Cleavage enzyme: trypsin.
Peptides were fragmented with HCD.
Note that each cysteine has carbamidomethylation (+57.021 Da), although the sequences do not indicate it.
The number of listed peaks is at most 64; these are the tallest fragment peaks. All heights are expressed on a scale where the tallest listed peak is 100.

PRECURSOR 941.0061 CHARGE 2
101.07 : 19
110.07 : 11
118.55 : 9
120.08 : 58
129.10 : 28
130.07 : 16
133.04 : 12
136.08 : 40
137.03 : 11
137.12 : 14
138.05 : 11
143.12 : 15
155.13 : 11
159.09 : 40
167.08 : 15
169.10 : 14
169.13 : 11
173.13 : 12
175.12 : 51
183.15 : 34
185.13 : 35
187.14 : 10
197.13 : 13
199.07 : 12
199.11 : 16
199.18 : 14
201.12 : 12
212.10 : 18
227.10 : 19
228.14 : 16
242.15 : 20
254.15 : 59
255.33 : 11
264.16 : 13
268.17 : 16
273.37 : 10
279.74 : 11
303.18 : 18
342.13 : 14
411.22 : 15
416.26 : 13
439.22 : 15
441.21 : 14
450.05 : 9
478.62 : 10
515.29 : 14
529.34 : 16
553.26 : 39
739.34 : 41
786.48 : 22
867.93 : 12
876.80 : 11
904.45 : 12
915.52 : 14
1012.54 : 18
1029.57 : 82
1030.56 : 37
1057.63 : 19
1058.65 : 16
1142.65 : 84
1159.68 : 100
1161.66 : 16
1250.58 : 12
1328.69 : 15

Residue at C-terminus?
Arginine, R.

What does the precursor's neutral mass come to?
Using (m/z − 1.00728) × 2, the mass is 1879.998 Da.

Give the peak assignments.
175.12 → y1 +R
303.18 → y2 +Q
416.26 → y3 +I
529.34 → y4 +I
786.48 → y6 +EK
915.52 → y7 +E
1029.57 → y8 +N
515.29 → y8^2
1142.65 → y9 +L
439.22 → b4
553.26 → b5 +N
739.34 → b6 +W
1012.54 → y8-17
199.07 → a2
411.22 → a4
101.07 → Q immonium
159.09 → W immonium

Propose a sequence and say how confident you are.
1. (-17.03)-QDVLNWLNEEKIIQR [99%]

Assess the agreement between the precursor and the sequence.
A theoretical m/z of 940.9969 puts the error at +9.8 ppm.

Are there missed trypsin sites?
n = 1; after K11.